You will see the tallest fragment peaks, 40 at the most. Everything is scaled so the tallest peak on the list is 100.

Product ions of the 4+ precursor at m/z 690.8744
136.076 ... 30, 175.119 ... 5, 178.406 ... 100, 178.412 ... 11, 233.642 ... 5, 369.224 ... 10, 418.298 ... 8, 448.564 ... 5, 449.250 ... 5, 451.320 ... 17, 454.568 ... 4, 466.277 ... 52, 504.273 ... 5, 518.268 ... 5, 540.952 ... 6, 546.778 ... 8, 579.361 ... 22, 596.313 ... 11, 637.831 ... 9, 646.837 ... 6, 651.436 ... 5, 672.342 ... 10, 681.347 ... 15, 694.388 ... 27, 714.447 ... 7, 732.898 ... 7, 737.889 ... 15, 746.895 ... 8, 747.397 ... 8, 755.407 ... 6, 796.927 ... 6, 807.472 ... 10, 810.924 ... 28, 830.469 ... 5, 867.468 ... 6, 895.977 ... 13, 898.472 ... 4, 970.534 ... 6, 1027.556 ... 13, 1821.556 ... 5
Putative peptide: [TMTpro]-QHEAQHGVTSLQLGYIDLPPPR - firm, 99%
Mods: a TMTpro tag on the N-terminus
Monoisotopic mass: 2759.4680 Da
Precursor error: +0.2 ppm
Share of listed intensity explained: 62%
Backbone bonds with an ion: 15 of 21
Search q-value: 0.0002
Source protein: POZ-, AT hook-, and zinc finger-containing protein 1 (PATZ1, Q9HBE1)
Residues: 309-330
Protein's organism: Homo sapiens
Observed mass: 2759.468 Da
Peak annotations:
mz,ion
466.277,y4
136.076,Imm-Y
810.924,b12++
694.388,y6
579.361,y5
737.889,b11-H2O++
681.347,b10-H2O++
1027.556,y9
895.977,b14++
596.313,b8++
369.224,y3
807.472,y7
637.831,b9-H2O++
747.397,b11++ 13C
546.778,b7++
746.895,b11++
646.837,b9++
540.952,b12+++
867.468,b13++
970.534,y8
449.250,y4-NH3
175.119,y1
518.268,b6++
233.642,y4++
898.472,b5

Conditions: The sample comes from Homo sapiens. Protein cleavage by trypsin. Instrument and fragmentation method: Orbitrap Fusion Lumos, HCD.